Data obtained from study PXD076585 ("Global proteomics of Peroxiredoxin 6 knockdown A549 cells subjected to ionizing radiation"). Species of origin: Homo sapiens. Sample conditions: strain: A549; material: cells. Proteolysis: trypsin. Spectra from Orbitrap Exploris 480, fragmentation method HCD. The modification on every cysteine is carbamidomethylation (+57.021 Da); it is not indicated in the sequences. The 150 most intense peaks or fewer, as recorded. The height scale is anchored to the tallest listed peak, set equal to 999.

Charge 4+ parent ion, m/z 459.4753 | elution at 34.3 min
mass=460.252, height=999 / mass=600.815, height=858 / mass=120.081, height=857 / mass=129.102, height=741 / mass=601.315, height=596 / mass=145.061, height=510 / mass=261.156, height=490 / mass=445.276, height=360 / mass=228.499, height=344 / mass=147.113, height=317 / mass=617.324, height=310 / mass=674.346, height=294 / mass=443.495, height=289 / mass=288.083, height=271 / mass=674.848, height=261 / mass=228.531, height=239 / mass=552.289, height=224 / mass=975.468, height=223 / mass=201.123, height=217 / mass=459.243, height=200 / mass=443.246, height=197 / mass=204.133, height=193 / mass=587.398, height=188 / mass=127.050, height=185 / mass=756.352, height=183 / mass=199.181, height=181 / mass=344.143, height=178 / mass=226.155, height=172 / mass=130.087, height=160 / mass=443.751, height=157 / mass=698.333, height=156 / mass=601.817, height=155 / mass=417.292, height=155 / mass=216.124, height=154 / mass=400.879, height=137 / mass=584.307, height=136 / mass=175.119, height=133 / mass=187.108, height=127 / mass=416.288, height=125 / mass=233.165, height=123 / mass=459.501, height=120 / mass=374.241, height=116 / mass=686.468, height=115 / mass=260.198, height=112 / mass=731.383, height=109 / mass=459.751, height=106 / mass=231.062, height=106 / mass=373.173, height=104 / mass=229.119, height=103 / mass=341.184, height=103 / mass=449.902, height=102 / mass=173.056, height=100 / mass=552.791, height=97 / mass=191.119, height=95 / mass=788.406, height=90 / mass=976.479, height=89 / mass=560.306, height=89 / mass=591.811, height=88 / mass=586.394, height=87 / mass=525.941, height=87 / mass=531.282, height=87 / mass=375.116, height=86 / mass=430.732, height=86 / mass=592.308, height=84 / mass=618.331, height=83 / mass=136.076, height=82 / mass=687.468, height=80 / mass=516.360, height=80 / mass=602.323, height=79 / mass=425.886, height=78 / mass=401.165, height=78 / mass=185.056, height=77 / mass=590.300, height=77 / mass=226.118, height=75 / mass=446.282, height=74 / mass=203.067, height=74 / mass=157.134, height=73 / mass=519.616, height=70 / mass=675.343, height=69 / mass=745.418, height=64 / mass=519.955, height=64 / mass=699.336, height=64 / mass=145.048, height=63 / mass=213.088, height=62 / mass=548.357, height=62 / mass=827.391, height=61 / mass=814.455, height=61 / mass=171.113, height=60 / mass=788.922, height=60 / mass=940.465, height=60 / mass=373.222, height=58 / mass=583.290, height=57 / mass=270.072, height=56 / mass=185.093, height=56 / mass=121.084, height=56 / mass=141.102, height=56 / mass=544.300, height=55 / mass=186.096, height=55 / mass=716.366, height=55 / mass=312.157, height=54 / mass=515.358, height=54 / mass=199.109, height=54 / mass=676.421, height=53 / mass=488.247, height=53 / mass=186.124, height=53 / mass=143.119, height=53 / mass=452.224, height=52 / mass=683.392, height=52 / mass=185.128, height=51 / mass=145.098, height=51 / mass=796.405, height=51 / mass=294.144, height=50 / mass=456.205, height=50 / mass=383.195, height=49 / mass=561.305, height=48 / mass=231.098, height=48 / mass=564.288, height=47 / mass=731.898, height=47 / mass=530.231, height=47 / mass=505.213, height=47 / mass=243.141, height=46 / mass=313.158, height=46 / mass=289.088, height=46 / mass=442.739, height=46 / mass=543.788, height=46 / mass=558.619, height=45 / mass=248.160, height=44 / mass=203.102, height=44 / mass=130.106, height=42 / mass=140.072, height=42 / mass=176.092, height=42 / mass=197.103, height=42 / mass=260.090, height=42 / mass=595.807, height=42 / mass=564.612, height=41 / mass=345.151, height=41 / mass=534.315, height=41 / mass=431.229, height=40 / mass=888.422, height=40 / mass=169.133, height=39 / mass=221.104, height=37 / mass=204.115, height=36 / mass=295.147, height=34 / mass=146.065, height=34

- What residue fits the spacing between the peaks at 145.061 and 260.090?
  Between the peaks lies a gap of 115.029, matching aspartate (D), for which the residue mass is 115.027.

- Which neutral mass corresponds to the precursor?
  By the relation M = (m/z − 1.00728) × 4, M is 1833.872 Da.

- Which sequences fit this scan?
  SGDDLFPKDDKGN[Deamidated]AIGGK
ID confidence: 99%
Next best: none close

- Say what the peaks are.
  Imm-F = 120.081, Imm-F M+1 = 121.084, b2-H2O = 127.050, y1-H2O = 129.102, y1-NH3 = 130.087, y1-H2O M+1 = 130.106, internal IG-CO = 143.119, b2 = 145.061, b2 M+1 = 146.065, y1 = 147.113, internal AI-CO = 157.134, internal IG = 171.113, internal GD = 173.056, internal AI = 185.128, y2-H2O = 186.124, y2-NH3 = 187.108, internal DL-CO = 201.123, internal DD-CO = 203.067, y2 = 204.133, internal PK = 226.155, internal DL = 229.119, internal DD = 231.062, b3 = 260.090, y3 = 261.156, internal GDD = 288.083, internal GDD M+1 = 289.088, internal PKD = 341.184, internal DDL = 344.143, internal FPK = 373.222, y4 = 374.241, b4 = 375.116, y12 3+ = 400.879, internal GDDL = 401.165, y9 2+ = 430.732, y5 = 445.276, y5 M+1 = 446.282, y13 3+ = 449.902, y10 2+ = 488.247, y15 3+ = 525.941, y11 2+ = 552.289, y11 2+ M+1 = 552.791, y6 = 560.306, y6 M+1 = 561.305, y16 3+ = 564.288, y17 3+ = 583.290, internal PKDDK = 584.307, y12-H2O 2+ = 591.811, y12-H2O 2+ M+1 = 592.308, y12 2+ = 600.815, y12 2+ M+1 = 601.315, y12 2+ M+2 = 601.817, y12 2+ M+3 = 602.323, y7 = 617.324, y7 M+1 = 618.331, y13 2+ = 674.346, y13 2+ M+1 = 674.848, y8 = 745.418, y15 2+ = 788.406, y10 = 975.468, y10 M+1 = 976.479